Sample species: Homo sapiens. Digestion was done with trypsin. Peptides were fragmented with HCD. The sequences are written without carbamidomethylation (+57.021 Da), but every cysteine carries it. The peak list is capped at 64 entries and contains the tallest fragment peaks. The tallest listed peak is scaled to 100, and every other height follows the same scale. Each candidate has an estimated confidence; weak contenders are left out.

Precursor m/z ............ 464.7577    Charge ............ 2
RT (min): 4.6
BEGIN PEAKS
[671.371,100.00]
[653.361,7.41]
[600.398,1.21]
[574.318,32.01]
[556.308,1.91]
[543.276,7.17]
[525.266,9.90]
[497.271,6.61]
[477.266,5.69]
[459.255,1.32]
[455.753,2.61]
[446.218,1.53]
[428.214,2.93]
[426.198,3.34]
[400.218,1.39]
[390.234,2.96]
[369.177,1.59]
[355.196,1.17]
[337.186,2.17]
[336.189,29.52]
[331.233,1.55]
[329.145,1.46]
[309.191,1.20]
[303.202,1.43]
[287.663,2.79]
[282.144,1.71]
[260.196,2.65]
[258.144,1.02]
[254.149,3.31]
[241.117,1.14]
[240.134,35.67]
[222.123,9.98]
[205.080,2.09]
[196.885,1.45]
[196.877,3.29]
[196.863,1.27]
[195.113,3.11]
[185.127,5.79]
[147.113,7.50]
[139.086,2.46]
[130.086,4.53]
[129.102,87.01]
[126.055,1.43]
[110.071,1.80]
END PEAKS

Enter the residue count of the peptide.
Number of residues: 9.

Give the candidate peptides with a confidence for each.
EKPPSSGVK (prob. 0.99)

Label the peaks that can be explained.
671.37 (y7), 129.10 (y1-H2O), 240.13 (b2-H2O), 574.32 (y6), 336.19 (y7 2+), 525.27 (int PPSSGV), 147.11 (y1), 653.36 (y7-H2O), 477.27 (y5), 130.09 (y1-NH3), 426.20 (int PPSSG), 195.11 (int PP), 390.23 (y4), 428.21 (int PSSGV), 287.66 (y6 2+), 455.75 (p-H2O 2+), 337.19 (b3-H2O), 556.31 (y6-H2O), 282.14 (int PPS), 369.18 (int PPSS), 329.15 (int PSSG), 303.20 (y3), 459.26 (y5-H2O), 355.20 (b3), 241.12 (b2-NH3), 258.14 (b2)

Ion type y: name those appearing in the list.
y1, y3, y4, y5, y6 and y7.

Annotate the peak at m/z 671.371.
The signal at m/z 671.371 corresponds to y7, namely the last 7 residues (PPSSGVK), charge 1+.

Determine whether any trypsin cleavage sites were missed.
None were missed.